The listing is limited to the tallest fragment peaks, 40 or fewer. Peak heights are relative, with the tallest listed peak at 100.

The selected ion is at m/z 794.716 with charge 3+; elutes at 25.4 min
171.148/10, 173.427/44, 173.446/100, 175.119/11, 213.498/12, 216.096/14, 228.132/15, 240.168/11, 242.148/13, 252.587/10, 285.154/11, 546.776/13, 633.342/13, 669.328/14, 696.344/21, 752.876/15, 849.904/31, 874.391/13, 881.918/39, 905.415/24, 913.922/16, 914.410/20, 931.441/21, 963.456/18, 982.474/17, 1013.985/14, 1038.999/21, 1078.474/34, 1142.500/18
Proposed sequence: AGINTVEELANKSEDDM(+15.99)M(+15.99)KVR
Reliability: strong
Modifications: oxidation on M17 and oxidation on M18; Formula: C96H164N28O38S2; Matched intensity: 28%; Bond coverage: 7 of 20; Neutral mass: 2381.126 Da
Fragment ions: 175.119 = y1, 242.148 = b3, 696.344 = y5, 881.918 = y15-CH4SO²⁺, 905.415 = y15-NH3²⁺, 913.922 = y15²⁺, 963.456 = y16²⁺, 1013.985 = y17²⁺, 1142.500 = y9

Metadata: The origin of the sample is Clostridioides difficile 630. Conditions of this sample: strain: 630; material: cell lysate; extract: RNA-bait pull-down eluate (streptavidin beads). The enzyme used for digestion was trypsin. Instrument: Orbitrap Fusion, HCD.